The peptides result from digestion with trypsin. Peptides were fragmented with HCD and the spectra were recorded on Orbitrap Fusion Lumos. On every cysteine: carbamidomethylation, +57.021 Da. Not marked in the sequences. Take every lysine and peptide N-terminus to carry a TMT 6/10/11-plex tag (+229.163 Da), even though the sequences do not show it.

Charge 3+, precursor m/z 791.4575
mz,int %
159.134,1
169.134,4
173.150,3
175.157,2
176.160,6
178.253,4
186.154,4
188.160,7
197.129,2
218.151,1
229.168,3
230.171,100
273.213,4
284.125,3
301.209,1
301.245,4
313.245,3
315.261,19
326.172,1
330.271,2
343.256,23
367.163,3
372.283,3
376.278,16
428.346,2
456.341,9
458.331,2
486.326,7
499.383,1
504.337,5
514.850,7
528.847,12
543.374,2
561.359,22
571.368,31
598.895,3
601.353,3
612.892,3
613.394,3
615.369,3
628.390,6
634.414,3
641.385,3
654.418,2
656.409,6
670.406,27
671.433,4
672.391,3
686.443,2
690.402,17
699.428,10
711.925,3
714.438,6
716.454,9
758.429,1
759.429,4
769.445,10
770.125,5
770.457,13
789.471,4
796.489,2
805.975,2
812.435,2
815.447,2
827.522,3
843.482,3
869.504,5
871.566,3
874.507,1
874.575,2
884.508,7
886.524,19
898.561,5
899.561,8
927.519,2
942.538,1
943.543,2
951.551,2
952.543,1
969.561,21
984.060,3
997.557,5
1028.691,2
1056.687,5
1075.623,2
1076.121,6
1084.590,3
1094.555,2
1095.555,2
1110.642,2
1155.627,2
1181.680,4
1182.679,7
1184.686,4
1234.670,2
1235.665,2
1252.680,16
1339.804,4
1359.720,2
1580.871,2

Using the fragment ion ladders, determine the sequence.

In neutral form, the 3+ precursor at m/z 791.4575 has a mass of 2371.351 Da.

From a start of water plus a proton (19.018), the y ions read from the C-terminal end:
y1 376.278: +357.260 = K(+229.16)
y2 504.337: +128.059 = Q
y3 561.359: +57.022 = G
y4 690.402: +129.043 = E
y5 789.471: +99.069 = V
y6 886.524: +97.053 = P
Gap from the last y ion to MH+: 1485.83 = residues left unassigned

b-ion ladder, read starting at the N-terminus, from a single proton (1.007):
b1 343.256: +342.249 = L/I with the terminal +229.16
b2 456.341: +113.085 = L/I
b3 571.368: +115.027 = D
b4 628.390: +57.022 = G
b5 699.428: +71.038 = A
b6 1056.687: +357.259 = K(+229.16)
b 1339.804: +283.117 = perhaps P + W (order unknown)

Joining the ladders at b 1339.804 and y 886.524: 147.04 = M(+15.99)

Combined: LLDGAK<283.117>M(+15.99)PVEGQK. These steps give only the mass of each gap. L = Leu or Ile.

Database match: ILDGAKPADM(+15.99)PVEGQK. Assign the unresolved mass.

283.117 Da is PAD, whose residues add up to 283.117.
Total: 2371.339 Da calculated, 2371.351 Da from the precursor.

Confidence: confident, 99%
Fragment ions:
230.171 tag ion
284.125 internal PAD
315.261 a(1)
326.172 internal PVE
343.256 b(1)
376.278 y(1)
428.346 a(2)
456.341 b(2)
486.326 y(2)-18
504.337 y(2)
528.847 b(6)(2+)
543.374 a(3)
561.359 y(3)
571.368 b(3)
601.353 internal DGAK
612.892 b(8)(2+)
613.394 b(8)(2+) iso1
628.390 b(4)
641.385 internal KPAD
670.406 b(9)(2+)
671.433 a(5)
672.391 y(4)-18
690.402 y(4)
699.428 b(5)
770.125 prec-64(3+)
770.457 prec-64(3+) iso1
789.471 y(5)
869.504 y(6)-17
886.524 y(6)
969.561 y(7)-64
1028.691 a(6)
1056.687 b(6)
1084.590 y(8)-64
1155.627 y(9)-64
1252.680 y(10)-64
1339.804 b(9)